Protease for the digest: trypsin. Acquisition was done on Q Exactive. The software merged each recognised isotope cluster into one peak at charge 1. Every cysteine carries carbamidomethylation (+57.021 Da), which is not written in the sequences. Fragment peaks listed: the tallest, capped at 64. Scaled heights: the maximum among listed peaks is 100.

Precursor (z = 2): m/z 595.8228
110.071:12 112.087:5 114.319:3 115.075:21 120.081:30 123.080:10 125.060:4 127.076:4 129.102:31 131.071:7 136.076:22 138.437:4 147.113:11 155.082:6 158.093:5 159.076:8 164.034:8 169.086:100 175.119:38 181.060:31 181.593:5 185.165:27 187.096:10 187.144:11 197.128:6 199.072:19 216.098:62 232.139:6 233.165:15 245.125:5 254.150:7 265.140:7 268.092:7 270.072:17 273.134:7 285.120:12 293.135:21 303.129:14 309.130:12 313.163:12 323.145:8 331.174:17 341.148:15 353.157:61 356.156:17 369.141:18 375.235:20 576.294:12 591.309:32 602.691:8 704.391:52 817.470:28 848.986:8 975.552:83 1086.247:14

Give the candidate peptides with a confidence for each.
SQSAILTDLSR [very strong]

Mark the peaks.
112.087 imm(R-NH3); 158.093 y1-NH3; 175.119 y1; 199.072 b2-NH3; 216.098 b2; 245.125 y2-NH3; 285.120 b3-H2O; 303.129 b3; 356.156 b4-H2O; 375.235 y3; 591.309 y5; 704.391 y6; 817.470 y7; 975.552 y9

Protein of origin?
Tfp pilus assembly protein PilN-like (Synpcc7942_2452, Q31KD7), residues 112 to 122.